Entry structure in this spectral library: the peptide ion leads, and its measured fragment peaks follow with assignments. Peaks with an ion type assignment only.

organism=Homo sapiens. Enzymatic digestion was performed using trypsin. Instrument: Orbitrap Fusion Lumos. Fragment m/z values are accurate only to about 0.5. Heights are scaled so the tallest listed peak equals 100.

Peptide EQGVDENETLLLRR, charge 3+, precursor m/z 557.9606
175.0   42 y1
240.0   26 b2-H2O
258.0   49 b2
444.2   16 y3
507.7   16 y8(2+)
540.3   22 y4-NH3
572.3   50 y9(2+)
629.8   100 y10(2+)
679.4   11 y11(2+)
707.7   53 y12(2+)
Match confidence: high, 99%